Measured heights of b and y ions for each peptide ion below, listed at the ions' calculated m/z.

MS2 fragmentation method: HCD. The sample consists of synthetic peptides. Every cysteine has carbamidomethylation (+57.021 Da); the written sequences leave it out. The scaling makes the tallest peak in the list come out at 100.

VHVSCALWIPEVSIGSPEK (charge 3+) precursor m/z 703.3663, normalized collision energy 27
• 147.113 (int. 3) = y1
• 187.108 (int. 2) = y3++
• 237.135 (int. 2) = b2
• 336.203 (int. 2) = b3
• 373.208 (int. 6) = y3
• 384.197 (int. 4) = b7++
• 460.240 (int. 5) = y4
• 477.237 (int. 23) = b8++
• 517.262 (int. 12) = y5
• 521.774 (int. 83) = y10++
• 533.779 (int. 3) = b9++
• 578.316 (int. 7) = y11++
• 630.346 (int. 5) = y6
• 654.303 (int. 9) = b6
• 717.378 (int. 14) = y7
• 767.387 (int. 51) = b7
• 816.446 (int. 13) = y8
• 945.489 (int. 7) = y9
• 953.466 (int. 52) = b8
• 1042.542 (int. 100) = y10
• 1066.550 (int. 29) = b9
• 1155.626 (int. 5) = y11

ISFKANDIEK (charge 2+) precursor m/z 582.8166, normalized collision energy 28
• 147.113 (int. 22) = y1
• 201.123 (int. 16) = b2
• 276.155 (int. 10) = y2
• 348.192 (int. 2) = b3
• 388.701 (int. 2) = b7++
• 389.239 (int. 14) = y3
• 409.224 (int. 13) = y7++
• 476.287 (int. 4) = b4
• 482.759 (int. 55) = y8++
• 504.266 (int. 3) = y4
• 509.764 (int. 1) = b9++
• 526.275 (int. 100) = y9++
• 547.324 (int. 5) = b5
• 618.309 (int. 14) = y5
• 661.367 (int. 2) = b6
• 689.346 (int. 65) = y6
• 776.394 (int. 24) = b7
• 817.441 (int. 36) = y7
• 889.478 (int. 10) = b8
• 964.510 (int. 32) = y8
• 1018.520 (int. 11) = b9
• 1051.542 (int. 21) = y9

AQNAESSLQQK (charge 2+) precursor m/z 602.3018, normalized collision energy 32
• 147.113 (int. 11) = y1
• 200.103 (int. 96) = b2
• 275.171 (int. 17) = y2
• 314.146 (int. 28) = b3
• 385.183 (int. 9) = b4
• 403.230 (int. 15) = y3
• 502.754 (int. 1) = y9++
• 514.226 (int. 3) = b5
• 516.314 (int. 12) = y4
• 566.783 (int. 1) = y10++
• 601.258 (int. 1) = b6
• 603.346 (int. 22) = y5
• 690.378 (int. 62) = y6
• 819.421 (int. 51) = y7
• 890.458 (int. 39) = y8
• 929.432 (int. 1) = b9
• 1004.501 (int. 100) = y9
• 1057.491 (int. 1) = b10

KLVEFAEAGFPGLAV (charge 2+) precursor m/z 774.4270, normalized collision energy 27
• 118.086 (int. 3) = y1
• 189.123 (int. 22) = y2
• 242.186 (int. 1) = b2
• 302.207 (int. 3) = y3
• 341.255 (int. 4) = b3
• 359.229 (int. 1) = y4
• 444.745 (int. 1) = b8++
• 456.282 (int. 100) = y5
• 470.297 (int. 4) = b4
• 473.256 (int. 3) = b9++
• 546.790 (int. 8) = b10++
• 595.316 (int. 3) = b11++
• 603.350 (int. 4) = y6
• 617.366 (int. 6) = b5
• 623.827 (int. 19) = b12++
• 660.372 (int. 2) = y7
• 680.369 (int. 11) = b13++
• 688.403 (int. 6) = b6
• 715.888 (int. 6) = b14++
• 731.409 (int. 3) = y8
• 817.445 (int. 8) = b7
• 860.451 (int. 2) = y9
• 888.483 (int. 8) = b8
• 931.488 (int. 1) = y10
• 945.504 (int. 14) = b9
• 1078.557 (int. 1) = y11
• 1092.572 (int. 94) = b10
• 1189.625 (int. 1) = b11
• 1207.599 (int. 1) = y12
• 1246.647 (int. 28) = b12
• 1359.731 (int. 12) = b13
• 1430.768 (int. 1) = b14

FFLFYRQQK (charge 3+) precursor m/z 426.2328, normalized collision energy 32
• 147.113 (int. 83) = y1
• 295.144 (int. 13) = b2
• 361.701 (int. 13) = y5++
• 435.235 (int. 69) = y6++
• 491.777 (int. 72) = y7++
• 559.331 (int. 34) = y4
• 565.311 (int. 32) = y8++
• 722.394 (int. 92) = y5
• 869.463 (int. 100) = y6
• 982.547 (int. 12) = y7

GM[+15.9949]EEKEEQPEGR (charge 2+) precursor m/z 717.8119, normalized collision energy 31
• 175.119 (int. 26) = y1
• 205.064 (int. 27) = b2
• 232.140 (int. 35) = y2
• 458.236 (int. 100) = y4
• 486.741 (int. 25) = y8++
• 586.294 (int. 33) = y5
• 615.784 (int. 23) = y10++
• 715.337 (int. 44) = y6
• 844.380 (int. 100) = y7
• 972.474 (int. 61) = y8
• 977.388 (int. 19) = b8
• 1101.517 (int. 26) = y9

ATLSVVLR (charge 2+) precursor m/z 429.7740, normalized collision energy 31
• 173.092 (int. 20) = b2
• 175.119 (int. 10) = y1
• 286.176 (int. 3) = b3
• 288.203 (int. 6) = y2
• 343.732 (int. 2) = y6++
• 373.208 (int. 4) = b4
• 387.271 (int. 19) = y3
• 486.340 (int. 26) = y4
• 573.372 (int. 100) = y5
• 686.456 (int. 58) = y6
• 787.504 (int. 4) = y7

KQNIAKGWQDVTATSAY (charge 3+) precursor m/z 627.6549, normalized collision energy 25
• 182.081 (int. 100) = y1
• 253.118 (int. 16) = y2
• 340.150 (int. 2) = y3
• 484.288 (int. 3) = b4
• 555.325 (int. 4) = b5
• 585.307 (int. 2) = b10++
• 634.841 (int. 7) = b11++
• 685.365 (int. 11) = b12++
• 712.351 (int. 2) = y7
• 720.883 (int. 16) = b13++
• 771.407 (int. 12) = b14++
• 814.923 (int. 15) = b15++
• 850.442 (int. 25) = b16++

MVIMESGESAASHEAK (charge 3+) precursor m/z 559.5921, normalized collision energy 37
• 147.113 (int. 100) = y1
• 218.150 (int. 10) = y2
• 231.116 (int. 79) = b2
• 344.200 (int. 12) = b3
• 484.251 (int. 16) = y4
• 537.247 (int. 12) = y11++
• 571.283 (int. 41) = y5
• 642.321 (int. 35) = y6
• 713.358 (int. 16) = y7
• 800.390 (int. 62) = y8
• 986.454 (int. 35) = y10
• 1073.486 (int. 58) = y11
• 1202.528 (int. 48) = y12

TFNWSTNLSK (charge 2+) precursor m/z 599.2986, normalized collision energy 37
• 147.113 (int. 42) = y1
• 249.123 (int. 76) = b2
• 347.229 (int. 29) = y3
• 363.166 (int. 19) = b3
• 461.272 (int. 35) = y4
• 562.320 (int. 42) = y5
• 649.352 (int. 100) = y6
• 835.431 (int. 67) = y7
• 949.474 (int. 60) = y8

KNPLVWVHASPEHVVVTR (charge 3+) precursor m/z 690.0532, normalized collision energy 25
• 175.119 (int. 5) = y1
• 243.145 (int. 27) = b2
• 276.167 (int. 2) = y2
• 340.198 (int. 1) = b3
• 355.719 (int. 5) = y6++
• 375.235 (int. 3) = y3
• 453.282 (int. 2) = b4
• 468.767 (int. 12) = y8++
• 474.303 (int. 9) = y4
• 487.782 (int. 15) = b8++
• 512.283 (int. 8) = y9++
• 523.301 (int. 12) = b9++
• 547.801 (int. 6) = y10++
• 552.350 (int. 5) = b5
• 566.817 (int. 15) = b10++
• 573.372 (int. 7) = y5
• 615.343 (int. 2) = b11++
• 616.331 (int. 25) = y11++
• 665.865 (int. 9) = y12++
• 679.864 (int. 3) = b12++
• 710.431 (int. 6) = y6
• 738.430 (int. 3) = b6
• 748.394 (int. 2) = b13++
• 758.905 (int. 24) = y13++
• 797.928 (int. 2) = b14++
• 808.439 (int. 15) = y14++
• 837.498 (int. 7) = b7
• 839.473 (int. 2) = y7
• 847.462 (int. 1) = b15++
• 864.981 (int. 5) = y15++
• 913.507 (int. 100) = y16++
• 936.526 (int. 24) = y8
• 970.529 (int. 22) = y17++
• 974.557 (int. 2) = b8
• 1023.558 (int. 19) = y9
• 1045.594 (int. 2) = b9
• 1094.595 (int. 14) = y10
• 1132.626 (int. 3) = b10
• 1231.654 (int. 9) = y11
• 1330.723 (int. 3) = y12
• 1516.802 (int. 2) = y13

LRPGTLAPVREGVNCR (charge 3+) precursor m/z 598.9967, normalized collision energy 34
• 175.119 (int. 12) = y1
• 270.192 (int. 14) = b2
• 355.221 (int. 4) = b7++
• 403.748 (int. 2) = b8++
• 445.717 (int. 2) = y7++
• 449.193 (int. 3) = y3
• 525.314 (int. 3) = b5
• 531.333 (int. 4) = b10++
• 543.777 (int. 4) = y9++
• 579.296 (int. 8) = y10++
• 605.282 (int. 9) = y5
• 635.838 (int. 7) = y11++
• 638.398 (int. 6) = b6
• 673.899 (int. 3) = b13++
• 686.362 (int. 6) = y12++
• 709.436 (int. 14) = b7
• 714.872 (int. 8) = y13++
• 730.920 (int. 8) = b14++
• 734.325 (int. 8) = y6
• 763.399 (int. 100) = y14++
• 810.936 (int. 3) = b15++

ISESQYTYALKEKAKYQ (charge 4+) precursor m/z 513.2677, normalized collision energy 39
• 147.076 (int. 100) = y1
• 201.123 (int. 41) = b2
• 213.127 (int. 3) = y5+++
• 310.140 (int. 64) = y2
• 330.166 (int. 11) = b3
• 417.198 (int. 15) = b4
• 438.235 (int. 37) = y3
• 447.756 (int. 21) = y7++
• 504.298 (int. 28) = y8++
• 509.272 (int. 25) = y4
• 539.816 (int. 45) = y9++
• 545.257 (int. 15) = b5
• 621.348 (int. 45) = y10++
• 637.367 (int. 32) = y5
• 671.872 (int. 25) = y11++
• 753.404 (int. 15) = y12++
• 766.409 (int. 35) = y6
• 860.949 (int. 4) = y14++
• 894.504 (int. 33) = y7
• 1007.588 (int. 13) = y8
• 1078.625 (int. 14) = y9
• 1241.689 (int. 6) = y10
• 1342.737 (int. 5) = y11

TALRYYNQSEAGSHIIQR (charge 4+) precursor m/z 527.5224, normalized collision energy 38
• 173.092 (int. 38) = b2
• 175.119 (int. 45) = y1
• 221.642 (int. 2) = b4++
• 303.174 (int. 30) = b5++
• 303.178 (int. 30) = y2
• 333.706 (int. 50) = y5++
• 377.222 (int. 15) = y6++
• 405.733 (int. 27) = y7++
• 416.262 (int. 100) = y3
• 441.251 (int. 49) = y8++
• 442.277 (int. 24) = b4
• 505.773 (int. 8) = y9++
• 529.346 (int. 93) = y4
• 549.289 (int. 19) = y10++
• 605.341 (int. 18) = b5
• 666.405 (int. 39) = y5
• 670.339 (int. 2) = y12++
• 753.437 (int. 19) = y6
• 768.404 (int. 20) = b6
• 810.458 (int. 58) = y7
• 881.495 (int. 46) = y8
• 1010.538 (int. 13) = y9
• 1097.570 (int. 8) = y10